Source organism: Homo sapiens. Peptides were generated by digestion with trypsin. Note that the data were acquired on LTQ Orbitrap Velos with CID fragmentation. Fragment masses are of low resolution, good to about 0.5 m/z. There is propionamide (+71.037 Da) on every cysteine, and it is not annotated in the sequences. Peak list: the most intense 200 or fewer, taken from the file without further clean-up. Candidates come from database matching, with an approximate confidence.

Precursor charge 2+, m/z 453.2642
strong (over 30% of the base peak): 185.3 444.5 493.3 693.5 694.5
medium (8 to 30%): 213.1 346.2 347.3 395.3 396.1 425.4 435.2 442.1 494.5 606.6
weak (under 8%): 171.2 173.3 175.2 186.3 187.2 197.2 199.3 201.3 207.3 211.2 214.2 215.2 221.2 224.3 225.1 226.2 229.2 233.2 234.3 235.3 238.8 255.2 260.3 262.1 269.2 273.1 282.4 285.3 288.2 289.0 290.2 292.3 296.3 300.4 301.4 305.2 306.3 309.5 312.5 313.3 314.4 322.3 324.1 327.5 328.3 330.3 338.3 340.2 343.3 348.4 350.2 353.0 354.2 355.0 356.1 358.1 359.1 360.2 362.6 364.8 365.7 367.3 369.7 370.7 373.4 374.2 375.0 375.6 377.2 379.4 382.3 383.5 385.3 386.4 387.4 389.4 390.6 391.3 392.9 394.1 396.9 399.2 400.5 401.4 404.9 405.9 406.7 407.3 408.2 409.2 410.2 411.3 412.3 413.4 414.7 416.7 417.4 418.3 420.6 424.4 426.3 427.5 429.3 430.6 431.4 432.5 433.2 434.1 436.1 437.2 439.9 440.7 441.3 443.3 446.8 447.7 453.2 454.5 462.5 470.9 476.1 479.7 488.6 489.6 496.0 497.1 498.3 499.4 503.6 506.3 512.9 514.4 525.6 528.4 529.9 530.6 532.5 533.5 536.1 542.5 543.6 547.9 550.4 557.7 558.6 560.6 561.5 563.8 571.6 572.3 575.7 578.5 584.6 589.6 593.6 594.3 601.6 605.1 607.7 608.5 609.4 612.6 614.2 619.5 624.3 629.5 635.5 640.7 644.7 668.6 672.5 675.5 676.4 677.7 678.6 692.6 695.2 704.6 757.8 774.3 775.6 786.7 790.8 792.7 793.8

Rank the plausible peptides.
LVSIFGNR
Match probability: 0.90

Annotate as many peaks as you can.
185.3 a2, 213.1 b2, 282.4 b3-H2O, 300.4 b3, 346.2 y3, 395.3 b4-H2O, 413.4 b4, 444.5 precursor-H2O²⁺, 493.3 y4, 494.5 y4 iso1, 542.5 b5-H2O, 560.6 b5, 561.5 b5 iso1, 606.6 y5, 607.7 y5 iso1, 693.5 y6, 694.5 y6 iso1

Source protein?
Peroxiredoxin-5, mitochondrial (PRDX5, P30044), residues 169 to 176.